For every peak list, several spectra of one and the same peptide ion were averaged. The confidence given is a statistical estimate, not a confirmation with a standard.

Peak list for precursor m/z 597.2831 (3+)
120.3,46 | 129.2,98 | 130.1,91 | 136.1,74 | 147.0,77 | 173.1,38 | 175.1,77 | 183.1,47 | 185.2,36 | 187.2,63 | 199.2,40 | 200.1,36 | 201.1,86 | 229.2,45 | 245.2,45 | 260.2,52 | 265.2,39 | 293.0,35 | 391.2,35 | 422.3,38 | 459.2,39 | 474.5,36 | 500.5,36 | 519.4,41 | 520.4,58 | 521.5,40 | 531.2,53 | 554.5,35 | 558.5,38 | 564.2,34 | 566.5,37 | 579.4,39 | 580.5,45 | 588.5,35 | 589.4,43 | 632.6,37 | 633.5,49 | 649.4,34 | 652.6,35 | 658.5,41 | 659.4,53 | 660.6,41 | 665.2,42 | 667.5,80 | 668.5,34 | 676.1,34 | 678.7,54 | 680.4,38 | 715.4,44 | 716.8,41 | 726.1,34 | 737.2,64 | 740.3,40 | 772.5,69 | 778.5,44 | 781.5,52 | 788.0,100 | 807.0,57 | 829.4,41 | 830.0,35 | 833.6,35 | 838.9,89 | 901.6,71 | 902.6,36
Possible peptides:
  LDEVHSM[Oxidation]EAEIEMLK | secure, 99%
Mods: oxidation on M7; Molecular formula: C75H124N18O28S2; Calculated mass: 1788.8274 Da; Residues whose order the peaks leave open: H5-E10
Fragment assignments:
120.3,46 unknown | 129.2,98 unknown | 130.1,91 unknown | 136.1,74 unknown | 147.0,77 y1 | 173.1,38 unknown | 175.1,77 unknown | 183.1,47 unknown | 185.2,36 unknown | 187.2,63 unknown | 199.2,40 unknown | 200.1,36 unknown | 201.1,86 a2 | 229.2,45 b2 | 245.2,45 unknown | 260.2,52 y2 | 265.2,39 unknown | 293.0,35 unknown | 391.2,35 y3 | 422.3,38 unknown | 459.2,39 unknown | 474.5,36 unknown | 500.5,36 unknown | 519.4,41 unknown | 520.4,58 y4 | 521.5,40 unknown | 531.2,53 unknown | 554.5,35 unknown | 558.5,38 unknown | 564.2,34 unknown | 566.5,37 unknown | 579.4,39 b10^2 | 580.5,45 unknown | 588.5,35 unknown | 589.4,43 unknown | 632.6,37 unknown | 633.5,49 y5 | 649.4,34 unknown | 652.6,35 unknown | 658.5,41 unknown | 659.4,53 unknown | 660.6,41 unknown | 665.2,42 unknown | 667.5,80 y11^2 | 668.5,34 unknown | 676.1,34 unknown | 678.7,54 unknown | 680.4,38 unknown | 715.4,44 unknown | 716.8,41 y12^2 | 726.1,34 unknown | 737.2,64 unknown | 740.3,40 unknown | 772.5,69 unknown | 778.5,44 unknown | 781.5,52 y13^2 | 788.0,100 unknown | 807.0,57 unknown | 829.4,41 unknown | 830.0,35 unknown | 833.6,35 unknown | 838.9,89 y14^2 | 901.6,71 unknown | 902.6,36 unknown

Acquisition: Taxon: Zea mays. Fragmented by HCD. Fragment tolerance: 0.5 m/z.